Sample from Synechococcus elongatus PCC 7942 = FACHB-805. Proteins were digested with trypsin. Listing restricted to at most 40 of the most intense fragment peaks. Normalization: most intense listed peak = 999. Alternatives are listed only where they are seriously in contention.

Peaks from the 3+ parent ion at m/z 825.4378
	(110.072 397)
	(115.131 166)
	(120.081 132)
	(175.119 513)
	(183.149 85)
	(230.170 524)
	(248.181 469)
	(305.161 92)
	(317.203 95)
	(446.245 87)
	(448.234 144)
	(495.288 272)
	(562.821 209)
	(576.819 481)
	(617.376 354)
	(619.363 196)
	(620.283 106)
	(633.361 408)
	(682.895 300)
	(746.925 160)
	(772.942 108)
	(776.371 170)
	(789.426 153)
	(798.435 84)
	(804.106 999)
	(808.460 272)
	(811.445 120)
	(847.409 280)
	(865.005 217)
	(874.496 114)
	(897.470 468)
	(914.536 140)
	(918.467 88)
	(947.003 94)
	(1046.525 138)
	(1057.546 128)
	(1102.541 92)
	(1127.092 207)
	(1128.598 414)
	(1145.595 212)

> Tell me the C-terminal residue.
Arginine, symbol R.

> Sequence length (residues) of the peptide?
17 residues long.

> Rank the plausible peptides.
(+229.16)-SEGK(+229.16)EYIVQEGDVM(+15.99)LFR
Match confidence: near certain

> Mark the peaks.
- Imm-F, 120.081
- y1, 175.119
- intact tag, 230.170
- y2-NH3, 305.161
- b1, 317.203
- b2, 446.245
- b5++, 495.288
- b6++, 576.819
- y5-CH4SO, 617.376
- b7++, 633.361
- b8++, 682.895
- b9++, 746.925
- y7-CH4SO, 789.426
- precursor-CH4SO+++, 804.106
- b10++, 811.445
- b12++, 897.470
- y8-CH4SO, 918.467
- b13++, 947.003
- y9-CH4SO, 1046.525
- y10-CH4SO, 1145.595

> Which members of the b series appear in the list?
b1, b2, b5, b6, b7, b8, b9, b10, b12 and b13.